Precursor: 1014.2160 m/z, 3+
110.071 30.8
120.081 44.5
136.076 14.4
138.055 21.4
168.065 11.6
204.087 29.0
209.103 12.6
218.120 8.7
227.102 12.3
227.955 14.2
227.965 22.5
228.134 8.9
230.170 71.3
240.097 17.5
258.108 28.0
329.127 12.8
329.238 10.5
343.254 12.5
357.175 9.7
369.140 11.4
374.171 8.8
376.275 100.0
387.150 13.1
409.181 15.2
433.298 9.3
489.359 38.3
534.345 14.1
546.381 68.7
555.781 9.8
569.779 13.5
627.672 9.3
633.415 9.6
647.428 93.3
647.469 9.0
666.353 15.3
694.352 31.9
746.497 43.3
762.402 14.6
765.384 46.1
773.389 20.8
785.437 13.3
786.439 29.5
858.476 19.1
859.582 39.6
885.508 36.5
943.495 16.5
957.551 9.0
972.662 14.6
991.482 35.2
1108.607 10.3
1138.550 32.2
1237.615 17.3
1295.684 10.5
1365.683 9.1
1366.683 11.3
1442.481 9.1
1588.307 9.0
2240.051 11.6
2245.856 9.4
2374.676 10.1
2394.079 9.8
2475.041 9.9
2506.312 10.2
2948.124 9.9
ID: TAAIHAEAPEFVQMSVEQEILVTGIK[+229.1629]
Estimated probability: 0.99
Mods: a TMT 6/10/11-plex tag on K26
Theoretical neutral mass: 3039.6154 Da
Intensity explained: 65%
Backbone bonds with an ion: 13 of 25
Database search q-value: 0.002
Source protein: ATP synthase subunit beta, mitochondrial (ATPsynbeta, Q05825)
Residues: 140-165
Protein's organism: Drosophila melanogaster
Measured neutral mass: 3039.626 Da
Residues whose order the peaks leave open: T1-E7, P9-E10, M14-E19
What each peak is: immonium H = 110.071, immonium F = 120.081, int(HA) = 209.103, int(PE) = 227.102, int(VQ) = 228.134, tag ion = 230.170, int(EQ-H2O) = 240.097, int(EQ) = 258.108, int(VEQ) = 357.175, int(EQE-H2O) = 369.140, int(PEF) = 374.171, y1 = 376.275, int(EQE) = 387.150, int(HAEA) = 409.181, y2 = 489.359, y3 = 546.381, b11^2+ = 569.779, y4 = 647.428, a7 = 666.353, b7 = 694.352, y5 = 746.497, b8 = 765.384, y6 = 859.582, y7 = 972.662, b10 = 991.482, b11 = 1138.550, b12 = 1237.615, b13 = 1365.683, b13 isotope = 1366.683

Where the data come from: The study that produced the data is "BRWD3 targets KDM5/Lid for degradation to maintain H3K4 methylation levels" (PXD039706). Taxonomy: Drosophila melanogaster. Sample details: material: embryos; time: 18-24 h after egg laying; extract: anti-HA immunoprecipitation; mixed conditions: BRWD3-HA IP and Oregon-R control IP, 3 replicates each. The proteins had been digested by trypsin. Peptides were fragmented with HCD and the spectra were recorded on Orbitrap Fusion.